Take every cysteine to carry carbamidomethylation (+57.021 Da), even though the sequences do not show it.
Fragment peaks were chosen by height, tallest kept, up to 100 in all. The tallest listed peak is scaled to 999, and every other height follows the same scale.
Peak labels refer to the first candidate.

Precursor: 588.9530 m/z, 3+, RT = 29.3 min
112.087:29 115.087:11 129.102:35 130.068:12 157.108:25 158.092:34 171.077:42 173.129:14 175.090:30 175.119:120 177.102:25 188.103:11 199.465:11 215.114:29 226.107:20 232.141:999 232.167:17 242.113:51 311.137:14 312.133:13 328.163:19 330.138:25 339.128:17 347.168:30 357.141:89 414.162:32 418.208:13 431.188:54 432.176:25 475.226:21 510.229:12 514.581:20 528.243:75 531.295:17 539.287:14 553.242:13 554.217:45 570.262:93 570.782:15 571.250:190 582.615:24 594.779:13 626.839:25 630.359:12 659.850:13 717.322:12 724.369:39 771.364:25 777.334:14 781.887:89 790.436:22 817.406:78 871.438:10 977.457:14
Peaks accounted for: y1 (175.119); y3 (418.208); y4 (531.295); y5 (630.359); y11 2+ (659.850); y12 2+ (724.369); y13 2+ (781.887); y14 2+ (817.406); y1-H2O (157.108); y1-NH3 (158.092); a2 (175.090); imm R-NH3 (112.087)
Top candidate: MADESERGMKVIENR
P(correct): 0.99
Molecular formula: C70H121N23O26S2 | Calculated monoisotopic mass: 1763.8295 Da | Matched intensity: 18% | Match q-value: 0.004 | Protein: Tropomyosin beta chain isoform X1 (TPM2, A0ABM5FUY5) | Observed mass: 1763.837 Da | Order taken from the database: S5-K10, E13-N14

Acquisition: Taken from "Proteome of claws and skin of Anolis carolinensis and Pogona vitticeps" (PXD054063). Organisms in this study: Anolis carolinensis and Pogona vitticeps. Conditions of this sample: material: back skin. Protease: trypsin. Measured on Orbitrap Exploris 480 (HCD).